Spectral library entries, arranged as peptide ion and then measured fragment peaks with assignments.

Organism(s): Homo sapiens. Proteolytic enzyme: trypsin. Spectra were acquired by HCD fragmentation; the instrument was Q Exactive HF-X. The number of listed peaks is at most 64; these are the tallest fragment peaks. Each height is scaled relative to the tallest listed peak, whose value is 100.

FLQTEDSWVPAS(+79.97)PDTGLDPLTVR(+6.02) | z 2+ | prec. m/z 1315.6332
230.116: 2 = int QT
233.165: 3 = a2
261.160: 2 = b2
274.120: 2 = int SW
280.208: 3 = y2
300.356: 5
381.256: 3 = y3
389.219: 5 = b3
456.174: 2
472.254: 2 = b4-H2O
474.184: 3 = int QTED
490.269: 3 = b4
573.384: 2 = y5-H2O
591.285: 3
591.393: 76 = y5
601.220: 3
617.269: 2
700.296: 2
706.424: 5 = y6
712.264: 3
718.303: 3
734.342: 3 = b6
803.362: 4 = b7-H2O
821.364: 4 = b7
828.350: 3
829.343: 2
836.381: 3
860.393: 2
861.384: 3
875.391: 2
876.534: 6 = y8
934.357: 2
960.460: 3
971.424: 3
972.430: 3
977.578: 14 = y9
979.447: 3 = a8
989.438: 9 = b8-H2O
991.455: 2
1007.450: 6 = b8
1008.467: 2
1070.499: 3
1088.502: 11 = b9-H2O
1106.517: 5 = b9
1189.655: 32 = y11
1258.671: 5 = y12-H3PO4
1309.676: 2
1329.702: 3 = y13-H3PO4
1356.646: 3 = y12
1357.671: 3
1396.754: 2
1397.741: 3
1408.746: 6
1425.768: 3
1426.766: 100 = y14-H3PO4
1427.069: 2
1444.770: 5
1506.743: 6 = y14-H2O
1524.746: 47 = y14
1623.809: 6 = y15
1711.899: 4 = y16-H3PO4
1712.945: 2
1798.914: 2
1914.945: 3
Posterior probability: 99%

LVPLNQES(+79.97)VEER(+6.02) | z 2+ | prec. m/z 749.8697
210.036: 6
210.056: 4
211.145: 31 = int PL
213.160: 13 = b2
226.119: 4
228.136: 4 = int LN
264.135: 5
300.359: 5
310.182: 19 = y2
312.049: 5
325.187: 19 = int PLN
330.061: 11
428.040: 10
439.224: 12 = y3
453.251: 8
489.738: 5 = y8-H3PO4^2
508.006: 5
538.297: 7 = y4
582.292: 5 = int PLNQE
585.797: 8
586.295: 23
594.305: 4
594.802: 100 = y10-H3PO4^2
607.320: 15 = y5-H3PO4
634.788: 5 = y10-H2O^2
635.286: 10 = y10-NH3^2
635.799: 5
643.791: 68 = y10^2
651.313: 6
687.326: 4
700.403: 6
700.886: 6 = p-H3PO4^2
705.304: 7 = y5
718.031: 6
718.354: 7
736.357: 26 = y6-H3PO4
786.433: 10
834.342: 4 = y6
846.417: 4
847.393: 8
864.418: 15 = y7-H3PO4
870.432: 4
879.420: 4
898.122: 5
898.453: 5
939.444: 4
945.383: 8 = y7-NH3
949.474: 4
960.456: 5
961.442: 7 = b8
977.458: 4
978.459: 65 = y8-H3PO4
996.484: 4
1010.511: 4
1036.519: 5
1037.512: 7
1041.413: 4
1076.442: 28 = y8
1091.550: 16 = y9-H3PO4
1102.525: 9
1188.604: 55 = y10-H3PO4
1189.583: 28
1206.618: 5
1286.568: 17 = y10
Posterior probability: 99%

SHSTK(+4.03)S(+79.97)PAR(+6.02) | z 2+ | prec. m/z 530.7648
207.088: 4 = b2-H2O
208.072: 19
209.782: 4
225.099: 100 = b2
264.110: 4
268.165: 3
272.155: 6
294.121: 9 = b3-H2O
312.131: 13 = b3
327.671: 9
349.229: 48 = y3
370.189: 6
376.659: 12
386.204: 5
395.168: 4 = b4-H2O
413.177: 4 = b4
414.734: 6
415.238: 9
416.241: 9
418.251: 20 = y4-H3PO4
418.912: 4
433.253: 6
438.259: 10 = y8-H3PO4^2
443.251: 4
452.255: 8
455.250: 10
459.234: 6
459.567: 6
464.259: 5
464.906: 13
465.241: 13
465.572: 7
471.242: 4
472.286: 5
472.774: 22
473.784: 4
474.245: 11
480.295: 9
481.297: 57
481.775: 82 = p-H3PO4^2
482.288: 39
487.247: 9 = y8^2
490.290: 4
490.779: 11
514.261: 7
521.760: 8 = p-H2O^2
545.299: 6 = b5
550.371: 5 = y5-H3PO4
596.307: 7
614.319: 5 = b6-H3PO4
625.293: 4
642.320: 7
650.414: 4
651.420: 19 = y6-H3PO4
654.335: 6
702.427: 4
720.444: 13
737.448: 11
738.452: 69 = y7-H3PO4
739.363: 8
749.397: 7 = y6
756.468: 6
818.420: 4 = y7-H2O
836.427: 22 = y7
Posterior probability: 99%

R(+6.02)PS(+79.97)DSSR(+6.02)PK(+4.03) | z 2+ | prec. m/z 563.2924
200.130: 2
230.180: 4 = y2-H2O
248.192: 3 = y2
260.182: 19 = b2
300.187: 4
329.203: 3 = b3-H3PO4
339.199: 2
342.681: 2
369.215: 5
381.705: 2
390.714: 5 = b7-H3PO4^2
391.188: 5
400.192: 3
439.239: 4 = b8-H3PO4^2
440.175: 3
443.560: 2
443.896: 12
444.230: 9 = b4-H3PO4
447.742: 2
448.243: 20
449.898: 4
450.230: 3
457.251: 2
459.228: 4
464.897: 2
465.227: 17
465.559: 8
465.896: 3
466.238: 2
471.231: 7
471.563: 4
476.555: 3
476.889: 3
484.278: 3
491.884: 2
496.791: 3
497.227: 5
497.882: 6
498.218: 3
499.302: 2
503.894: 2
504.800: 3
505.298: 22
506.283: 5
513.240: 2
513.803: 18
514.304: 100 = p-H3PO4^2
522.804: 2
523.308: 11
524.281: 2
549.311: 8
554.290: 4 = p-H2O^2
554.779: 2 = p-NH3^2
584.379: 6 = y5
613.308: 4
618.323: 2
623.315: 4
627.305: 2
636.322: 2
699.403: 4 = y6
751.403: 2
768.425: 8 = y7-H3PO4
865.470: 2
866.406: 2 = y7
Posterior probability: 99%